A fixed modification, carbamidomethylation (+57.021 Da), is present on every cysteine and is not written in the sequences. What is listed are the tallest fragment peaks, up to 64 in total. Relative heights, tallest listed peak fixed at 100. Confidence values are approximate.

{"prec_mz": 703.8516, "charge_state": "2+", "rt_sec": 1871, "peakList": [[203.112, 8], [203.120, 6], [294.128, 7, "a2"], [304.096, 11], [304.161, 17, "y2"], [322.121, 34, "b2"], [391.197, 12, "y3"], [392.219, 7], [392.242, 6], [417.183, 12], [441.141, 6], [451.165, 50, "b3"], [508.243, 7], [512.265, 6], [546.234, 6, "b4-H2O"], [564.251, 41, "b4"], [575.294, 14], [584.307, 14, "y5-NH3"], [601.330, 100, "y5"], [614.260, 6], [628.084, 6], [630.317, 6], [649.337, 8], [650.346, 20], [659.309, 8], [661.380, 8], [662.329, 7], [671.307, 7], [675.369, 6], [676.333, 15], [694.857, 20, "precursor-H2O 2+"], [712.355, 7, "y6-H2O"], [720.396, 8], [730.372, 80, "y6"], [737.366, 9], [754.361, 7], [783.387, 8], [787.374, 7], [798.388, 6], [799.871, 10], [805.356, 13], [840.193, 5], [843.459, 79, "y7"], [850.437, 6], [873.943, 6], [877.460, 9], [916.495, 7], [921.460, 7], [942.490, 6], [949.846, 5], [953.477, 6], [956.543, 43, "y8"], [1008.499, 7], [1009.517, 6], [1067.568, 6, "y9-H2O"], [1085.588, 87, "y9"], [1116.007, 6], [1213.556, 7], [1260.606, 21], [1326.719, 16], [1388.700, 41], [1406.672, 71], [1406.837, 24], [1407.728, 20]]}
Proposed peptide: (carb)-FMELLEPLSER, probability 0.80; alternatively something else, probability 0.20
Neutral mass: 1405.689 Da

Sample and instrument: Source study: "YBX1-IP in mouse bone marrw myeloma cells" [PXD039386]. The sample analysed here came from Mus musculus. Recorded for this sample: material: bone marrow myeloma cells; treatment: immunoprecipitation with anti-YBX1 antibody; extract: YBX1 immunoprecipitate, in-gel trypsin digest. Proteolytic enzyme: trypsin. Mass spectrometer Q Exactive HF, fragmentation CID.